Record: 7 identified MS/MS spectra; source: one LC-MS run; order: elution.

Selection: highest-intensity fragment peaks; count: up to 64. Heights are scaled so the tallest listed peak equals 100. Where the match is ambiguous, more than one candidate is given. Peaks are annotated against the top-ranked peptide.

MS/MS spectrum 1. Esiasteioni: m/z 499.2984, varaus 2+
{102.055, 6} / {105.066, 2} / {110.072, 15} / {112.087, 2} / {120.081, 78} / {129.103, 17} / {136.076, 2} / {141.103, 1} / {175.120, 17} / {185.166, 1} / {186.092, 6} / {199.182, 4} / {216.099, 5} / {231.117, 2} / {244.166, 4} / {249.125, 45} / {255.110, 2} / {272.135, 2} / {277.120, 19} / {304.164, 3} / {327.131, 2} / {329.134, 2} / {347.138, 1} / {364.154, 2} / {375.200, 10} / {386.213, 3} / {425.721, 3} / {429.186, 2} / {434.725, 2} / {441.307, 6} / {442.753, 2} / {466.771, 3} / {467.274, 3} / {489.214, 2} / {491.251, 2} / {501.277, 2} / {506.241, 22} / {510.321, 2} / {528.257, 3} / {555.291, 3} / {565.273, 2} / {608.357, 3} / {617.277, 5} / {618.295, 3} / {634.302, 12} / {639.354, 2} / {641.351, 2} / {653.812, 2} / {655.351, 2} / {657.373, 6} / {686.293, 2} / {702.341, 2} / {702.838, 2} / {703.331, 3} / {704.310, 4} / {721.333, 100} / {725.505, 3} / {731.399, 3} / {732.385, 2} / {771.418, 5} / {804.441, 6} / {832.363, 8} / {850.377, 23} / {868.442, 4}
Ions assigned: 244.166: y2; 608.357: y5; 771.418: y6; 386.213: y6++; 442.753: y7++; 655.351: b5; 129.103: y1-H2O; 199.182: a2; 110.072: immonium H; 136.076: immonium Y
Likeliest peptide: ILYHQVPK
Est. probability: 90%
Likely also present: FESQMAER (2+, m/z 499.23): 175.120: y1; 277.120: b2; 304.164: y2; 364.154: b3; 375.200: y3; 506.241: y4; 634.302: y5; 721.333: y6; 850.377: y7

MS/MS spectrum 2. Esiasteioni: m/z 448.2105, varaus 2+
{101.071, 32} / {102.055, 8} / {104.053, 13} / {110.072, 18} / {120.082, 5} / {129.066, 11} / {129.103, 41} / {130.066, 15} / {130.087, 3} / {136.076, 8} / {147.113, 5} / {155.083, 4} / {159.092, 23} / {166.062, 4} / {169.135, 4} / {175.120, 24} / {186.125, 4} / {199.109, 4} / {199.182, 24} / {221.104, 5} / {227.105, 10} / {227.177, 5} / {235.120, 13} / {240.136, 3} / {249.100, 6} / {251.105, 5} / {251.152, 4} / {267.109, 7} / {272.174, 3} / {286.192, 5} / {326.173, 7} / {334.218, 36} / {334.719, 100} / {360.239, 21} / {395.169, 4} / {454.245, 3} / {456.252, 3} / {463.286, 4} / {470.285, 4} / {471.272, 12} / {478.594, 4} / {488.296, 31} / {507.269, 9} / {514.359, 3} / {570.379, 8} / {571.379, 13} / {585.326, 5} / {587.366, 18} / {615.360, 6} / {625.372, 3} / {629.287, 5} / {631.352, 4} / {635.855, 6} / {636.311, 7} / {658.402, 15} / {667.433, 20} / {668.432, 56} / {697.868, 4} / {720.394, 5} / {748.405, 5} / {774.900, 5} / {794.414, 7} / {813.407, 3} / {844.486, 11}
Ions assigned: 175.120: y1; 507.269: y4; 636.311: y5; 129.066: b2; 101.071: a2; 102.055: immonium E; 104.053: immonium M; 120.082: immonium F
Likeliest peptide: AGMEFANR
Est. probability: 90%
Likely also present: GAEHPHLAQKPEVWAVQGKR (5+, m/z 448.45): 395.169: b4; 488.296: y4; 587.366: y5; 658.402: y6

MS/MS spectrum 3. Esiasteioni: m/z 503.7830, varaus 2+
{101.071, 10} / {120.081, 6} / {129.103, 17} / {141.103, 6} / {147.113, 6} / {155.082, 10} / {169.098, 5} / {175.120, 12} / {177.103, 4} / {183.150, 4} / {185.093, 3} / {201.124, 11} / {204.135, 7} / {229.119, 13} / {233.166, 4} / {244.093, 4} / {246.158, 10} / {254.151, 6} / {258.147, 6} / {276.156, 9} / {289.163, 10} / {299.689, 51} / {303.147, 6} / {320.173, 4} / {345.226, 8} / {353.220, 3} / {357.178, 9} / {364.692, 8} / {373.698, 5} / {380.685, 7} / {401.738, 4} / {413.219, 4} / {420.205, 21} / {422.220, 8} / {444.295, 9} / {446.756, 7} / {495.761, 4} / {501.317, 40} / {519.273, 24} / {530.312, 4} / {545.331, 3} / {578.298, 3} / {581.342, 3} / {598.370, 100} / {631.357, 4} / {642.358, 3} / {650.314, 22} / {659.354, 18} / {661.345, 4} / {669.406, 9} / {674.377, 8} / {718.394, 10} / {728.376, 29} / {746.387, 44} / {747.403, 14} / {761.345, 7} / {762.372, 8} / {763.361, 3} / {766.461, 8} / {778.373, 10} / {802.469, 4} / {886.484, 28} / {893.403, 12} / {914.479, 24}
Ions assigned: 147.113: y1; 204.135: y2; 545.331: y5; 802.469: y7; 401.738: y7++; 129.103: y1-H2O; 422.220: b8-NH3++; 177.103: a2; 120.081: immonium F
Likeliest peptide: GFKEIVEGK
Est. probability: 90%
Likely also present: YRPIESPAPGVVAR (3+, m/z 504.62): 175.120: y1; 246.158: y2; 320.173: b2; 345.226: y3; 444.295: y4; 501.317: y5; 530.312: b4; 598.370: y6; 659.354: b5; 669.406: y7; 746.387: b6; 766.461: y8; 914.479: b8

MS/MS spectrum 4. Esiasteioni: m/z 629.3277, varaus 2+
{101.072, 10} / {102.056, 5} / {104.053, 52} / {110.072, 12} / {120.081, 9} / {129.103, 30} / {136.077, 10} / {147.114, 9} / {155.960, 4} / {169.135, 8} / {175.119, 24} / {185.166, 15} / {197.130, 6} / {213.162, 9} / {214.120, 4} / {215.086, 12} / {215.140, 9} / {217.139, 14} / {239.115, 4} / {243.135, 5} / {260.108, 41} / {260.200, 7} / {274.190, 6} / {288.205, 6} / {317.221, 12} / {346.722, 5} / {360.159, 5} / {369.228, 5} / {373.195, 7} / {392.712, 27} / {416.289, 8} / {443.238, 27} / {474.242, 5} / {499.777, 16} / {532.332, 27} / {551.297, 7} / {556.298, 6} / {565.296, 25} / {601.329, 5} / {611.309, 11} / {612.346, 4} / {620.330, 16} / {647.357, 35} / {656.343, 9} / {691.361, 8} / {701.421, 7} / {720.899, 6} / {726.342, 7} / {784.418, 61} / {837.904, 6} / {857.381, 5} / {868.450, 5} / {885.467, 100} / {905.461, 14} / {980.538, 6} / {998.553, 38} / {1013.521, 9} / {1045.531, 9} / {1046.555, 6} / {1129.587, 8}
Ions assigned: 175.119: y1; 288.205: y2; 532.332: y4; 647.357: y5; 784.418: y6; 392.712: y6++; 885.467: y7; 443.238: y7++; 998.553: y8; 499.777: y8++; 1129.587: y9; 565.296: y9++; 260.108: b3; 373.195: b4; 474.242: b5; 611.309: b6; 857.381: b8; 868.450: y7-NH3; 980.538: y8-H2O; 556.298: y9-H2O++; 101.072: a2; 620.330: parent-H2O++; 197.130: internal-LT-H2O; 215.140: internal-LT; 239.115: internal-TH; 360.159: internal-DML; 104.053: immonium M; 110.072: immonium H
Likeliest peptide: GAMLTHDMLLR
Est. probability: 99%

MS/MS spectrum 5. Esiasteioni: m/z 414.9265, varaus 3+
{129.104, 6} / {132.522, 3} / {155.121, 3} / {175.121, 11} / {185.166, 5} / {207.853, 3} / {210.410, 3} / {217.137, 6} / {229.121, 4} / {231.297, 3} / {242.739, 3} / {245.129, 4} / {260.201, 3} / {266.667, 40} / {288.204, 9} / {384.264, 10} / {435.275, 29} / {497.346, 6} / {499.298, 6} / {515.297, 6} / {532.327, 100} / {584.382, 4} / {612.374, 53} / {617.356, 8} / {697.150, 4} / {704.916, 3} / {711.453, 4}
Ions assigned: 175.121: y1; 288.204: y2; 435.275: y3; 532.327: y4; 266.667: y4++; 384.264: b4; 497.346: b5; 612.374: b6; 711.453: b7; 515.297: y4-NH3; 584.382: a6; 217.137: internal-PF-CO; 229.121: internal-ID; 245.129: internal-PF
Likeliest peptide: KLAAIDVPFLR
Est. probability: 99%

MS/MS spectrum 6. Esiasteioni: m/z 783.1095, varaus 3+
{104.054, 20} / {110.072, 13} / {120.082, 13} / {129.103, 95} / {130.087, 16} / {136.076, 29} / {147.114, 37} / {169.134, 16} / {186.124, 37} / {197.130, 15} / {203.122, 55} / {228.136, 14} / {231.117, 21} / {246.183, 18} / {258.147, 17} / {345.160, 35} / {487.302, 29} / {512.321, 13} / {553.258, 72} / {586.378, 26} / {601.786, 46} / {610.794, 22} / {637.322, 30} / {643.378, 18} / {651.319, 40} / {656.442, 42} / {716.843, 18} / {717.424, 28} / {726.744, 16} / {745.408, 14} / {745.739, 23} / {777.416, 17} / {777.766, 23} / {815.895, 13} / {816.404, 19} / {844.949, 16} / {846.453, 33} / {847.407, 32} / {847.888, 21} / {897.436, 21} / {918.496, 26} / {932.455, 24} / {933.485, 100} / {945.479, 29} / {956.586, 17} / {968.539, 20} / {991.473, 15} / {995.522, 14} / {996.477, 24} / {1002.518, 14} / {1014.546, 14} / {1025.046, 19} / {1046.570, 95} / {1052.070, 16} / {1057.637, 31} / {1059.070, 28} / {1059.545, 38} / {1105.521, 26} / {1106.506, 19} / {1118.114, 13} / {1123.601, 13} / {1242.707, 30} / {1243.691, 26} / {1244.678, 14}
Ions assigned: 147.114: y1; 246.183: y2; 656.442: y6; 956.586: y9; 1057.637: y10; 918.496: y16++; 1025.046: y18++; 512.321: b5; 1014.546: b9; 846.453: b15++; 129.103: y1-H2O; 130.087: y1-NH3; 637.322: b11-NH3++; 104.054: immonium M; 136.076: immonium Y
Likeliest peptide: IGKNVLEEMYLTGKDPSLIVK
Est. probability: 90%
Likely also present: MVNIAMHGHNPVLSEMVVAAAR (3+, m/z 783.07): 231.117: b2; 345.160: b3; 487.302: y5; 933.485: y9; 991.473: b9; 1046.570: y10

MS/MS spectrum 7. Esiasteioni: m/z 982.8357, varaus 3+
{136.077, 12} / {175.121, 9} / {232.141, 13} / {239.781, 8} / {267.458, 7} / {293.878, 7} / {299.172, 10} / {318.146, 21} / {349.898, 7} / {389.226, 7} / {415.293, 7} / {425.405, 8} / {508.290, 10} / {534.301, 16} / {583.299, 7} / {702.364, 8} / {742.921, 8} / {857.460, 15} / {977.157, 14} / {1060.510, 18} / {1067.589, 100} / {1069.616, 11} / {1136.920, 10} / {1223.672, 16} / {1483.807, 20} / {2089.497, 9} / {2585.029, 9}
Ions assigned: 175.121: y1; 232.141: y2; 508.290: y4; 857.460: y7; 1067.589: y9; 534.301: y9++; 1223.672: y11; 1483.807: y13; 977.157: parent-NH3+++; 318.146: internal-PYG; 136.077: immonium Y
Likeliest peptide: NGTYGILSTADAQGNPYGVPLSYVYIGR
Est. probability: 90%

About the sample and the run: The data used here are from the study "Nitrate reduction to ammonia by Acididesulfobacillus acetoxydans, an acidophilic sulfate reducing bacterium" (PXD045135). The sample was sourced from Acididesulfobacillus acetoxydans. Peptides were generated by digestion with trypsin. Fragmentation: HCD; instrument: Orbitrap Exploris 480.